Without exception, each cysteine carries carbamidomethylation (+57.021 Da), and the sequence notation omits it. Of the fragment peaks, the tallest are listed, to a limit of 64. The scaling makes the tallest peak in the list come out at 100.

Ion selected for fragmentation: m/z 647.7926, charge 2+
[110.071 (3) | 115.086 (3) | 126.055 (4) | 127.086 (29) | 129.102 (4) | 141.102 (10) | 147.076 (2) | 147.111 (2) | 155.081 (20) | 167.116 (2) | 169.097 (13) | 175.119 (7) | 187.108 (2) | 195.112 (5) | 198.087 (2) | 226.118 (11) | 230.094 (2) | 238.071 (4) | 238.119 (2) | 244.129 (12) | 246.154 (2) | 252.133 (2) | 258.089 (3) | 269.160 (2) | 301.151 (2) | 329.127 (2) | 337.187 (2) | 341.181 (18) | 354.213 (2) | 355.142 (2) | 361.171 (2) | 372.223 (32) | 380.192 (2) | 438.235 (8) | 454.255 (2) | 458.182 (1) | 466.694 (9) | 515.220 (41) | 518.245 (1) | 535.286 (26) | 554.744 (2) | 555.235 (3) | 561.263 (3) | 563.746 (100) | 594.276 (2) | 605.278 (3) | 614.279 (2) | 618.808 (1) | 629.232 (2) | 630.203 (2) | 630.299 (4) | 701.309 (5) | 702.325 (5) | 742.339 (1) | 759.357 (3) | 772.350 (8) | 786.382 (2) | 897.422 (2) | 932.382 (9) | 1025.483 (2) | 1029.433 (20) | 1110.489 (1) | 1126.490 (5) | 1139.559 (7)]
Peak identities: 175.119 y1 +R | 246.154 y2 +A | 454.255 y4 +HA | 614.279 y5 +C | 701.309 y6 +S | 772.350 y7 +A | 932.382 y8 +C | 466.694 y8 2+ | 1029.433 y9 +P | 515.220 y9 2+ | 1126.490 y10 +P | 563.746 y10 2+ | 169.097 b2 +PA | 458.182 y8-NH3 2+ | 554.744 y10-H2O 2+ | 555.235 y10-NH3 2+ | 141.102 a2 | 167.116 int(PP-CO) | 195.112 int(PP) | 230.094 int(PC-CO) | 258.089 int(PC) | 329.127 int(PCA) | 355.142 int(PPC) | 110.071 imm(H)
Candidate sequences: {"PAPPCASCHAAR": "confident, 99%"}
PTMs: only the fixed ones | Formula: C52H83N19O16S2 | Theoretical neutral mass: 1293.5707 Da | Precursor mass error: -0.0 ppm | Matched intensity: 52% | Backbone bonds with an ion: 9 of 11 | Neutral mass: 1293.571 Da | Stretches of unproven order: P1-A2, H9-A10

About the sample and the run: The sample originates from Homo sapiens. Conditions of this sample: run type: fraction series; strain: MHCC97H; material: cells; health: hepatocellular carcinoma; method: Q Exactive, data-dependent LC-MS/MS. Peptide fragmentation: HCD.